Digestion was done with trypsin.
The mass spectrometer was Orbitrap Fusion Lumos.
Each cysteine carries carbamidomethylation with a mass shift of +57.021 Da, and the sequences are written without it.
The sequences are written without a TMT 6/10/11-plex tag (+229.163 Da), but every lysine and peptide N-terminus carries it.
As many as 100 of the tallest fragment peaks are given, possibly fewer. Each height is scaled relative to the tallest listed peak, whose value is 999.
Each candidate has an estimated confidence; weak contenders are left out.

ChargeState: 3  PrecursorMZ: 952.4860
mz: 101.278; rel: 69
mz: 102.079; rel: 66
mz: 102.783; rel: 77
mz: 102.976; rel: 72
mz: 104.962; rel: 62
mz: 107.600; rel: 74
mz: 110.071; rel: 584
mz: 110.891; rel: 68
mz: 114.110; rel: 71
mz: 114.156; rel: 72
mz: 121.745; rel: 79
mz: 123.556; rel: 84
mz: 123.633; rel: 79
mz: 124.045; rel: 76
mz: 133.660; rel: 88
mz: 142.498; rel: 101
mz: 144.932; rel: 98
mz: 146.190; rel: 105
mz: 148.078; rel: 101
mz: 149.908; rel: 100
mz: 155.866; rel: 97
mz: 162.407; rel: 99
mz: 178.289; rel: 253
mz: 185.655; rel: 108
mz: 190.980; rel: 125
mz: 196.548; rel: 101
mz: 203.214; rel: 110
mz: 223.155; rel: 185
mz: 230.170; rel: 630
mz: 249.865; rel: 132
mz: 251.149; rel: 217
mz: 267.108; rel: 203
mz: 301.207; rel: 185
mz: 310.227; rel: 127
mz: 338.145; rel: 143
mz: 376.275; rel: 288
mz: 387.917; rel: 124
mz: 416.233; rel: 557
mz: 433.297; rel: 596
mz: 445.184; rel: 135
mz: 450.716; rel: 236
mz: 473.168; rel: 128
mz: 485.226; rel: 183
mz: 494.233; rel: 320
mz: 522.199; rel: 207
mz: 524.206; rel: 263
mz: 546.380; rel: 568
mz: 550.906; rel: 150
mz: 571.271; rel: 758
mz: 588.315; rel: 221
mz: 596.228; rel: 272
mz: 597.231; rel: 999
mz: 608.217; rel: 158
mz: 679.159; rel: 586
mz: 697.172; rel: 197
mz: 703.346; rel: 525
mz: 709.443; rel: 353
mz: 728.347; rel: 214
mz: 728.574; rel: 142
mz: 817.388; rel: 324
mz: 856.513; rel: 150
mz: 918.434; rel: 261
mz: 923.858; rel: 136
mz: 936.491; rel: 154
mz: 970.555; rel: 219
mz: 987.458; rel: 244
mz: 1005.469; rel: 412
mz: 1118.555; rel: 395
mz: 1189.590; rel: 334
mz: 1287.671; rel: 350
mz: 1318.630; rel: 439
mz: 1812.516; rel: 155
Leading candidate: ADATDNTSLAEHLSETNFYLGK (99%)
Mods: only the fixed ones
Formula: C119[13C]8H197N29[15N]2O43
Calculated monoisotopic mass: 2854.4391 Da
Mass error: -1.0 ppm
Cleavages seen: 18 of 21
Precursor neutral mass: 2854.436 Da
Order taken from the database: A3-T4, S14-T16
Matched peaks:
ion	m/z
y1	376.275
y2	433.297
y3	546.380
y4	709.443
y5	856.513
y6	970.555
y9	1287.671
b1	301.207
b2	416.233
b4	588.315
b5	703.346
b6	817.388
b7	918.434
b8	1005.469
b9	1118.555
b10	1189.590
b11	1318.630
b12^2	728.347
b8-H2O	987.458
int. HL-CO	223.155
int. HL	251.149
int. EH	267.108
int. AEH	338.145
imm H	110.071
whole tag	230.170